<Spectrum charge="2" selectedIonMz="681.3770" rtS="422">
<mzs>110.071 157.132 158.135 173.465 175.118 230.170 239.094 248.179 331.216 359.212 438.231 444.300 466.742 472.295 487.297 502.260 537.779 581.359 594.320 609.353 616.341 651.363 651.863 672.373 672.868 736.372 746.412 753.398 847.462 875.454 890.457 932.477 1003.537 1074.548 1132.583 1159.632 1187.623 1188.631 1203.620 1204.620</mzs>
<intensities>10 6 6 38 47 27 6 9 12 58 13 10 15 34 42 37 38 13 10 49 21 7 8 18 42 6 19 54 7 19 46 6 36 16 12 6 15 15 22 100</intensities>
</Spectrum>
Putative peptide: (tmt)-ELHHEGAAIR
Confidence in the match: firm, 99%
Molecular formula: C56[13C]4H97N18[15N]O17
Precursor error: -1.5 ppm
Backbone bonds with an ion: 9 of 9
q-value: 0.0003
Source protein: Putative oxysterol binding protein (CTHT_0051110, G0SDA8)
Taxon: Chaetomium thermophilum
Interpreted peaks: 175.118 (y1), 487.297 (y5), 616.341 (y6), 753.398 (y7), 890.457 (y8), 1003.537 (y9), 359.212 (b1), 472.295 (b2), 609.353 (b3), 746.412 (b4), 875.454 (b5), 438.231 (b5^2+), 932.477 (b6), 466.742 (b6^2+), 502.260 (b7^2+), 1074.548 (b8), 537.779 (b8^2+), 1187.623 (b9), 594.320 (b9^2+), 736.372 (y7-NH3), 331.216 (a1), 444.300 (a2), 581.359 (a3), 847.462 (a5), 1159.632 (a9), 672.373 (parent-H2O^2+), 672.868 (parent-NH3^2+), 110.071 (immonium H), 230.170 (intact tag), 1188.631 (b9 isotope)

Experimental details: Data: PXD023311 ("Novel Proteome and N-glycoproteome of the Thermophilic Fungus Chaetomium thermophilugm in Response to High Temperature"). The sample was prepared from Thermochaetoides thermophila. The sample: strain: CGMCC 3.17990; material: mycelium; medium: CCM medium; time: 3 days growth; temperature: 30, 50 and 55 °C mixed in one TMT set; fraction: 8. Proteins were cut into peptides with trypsin. Spectra from Q Exactive Plus, fragmentation method HCD.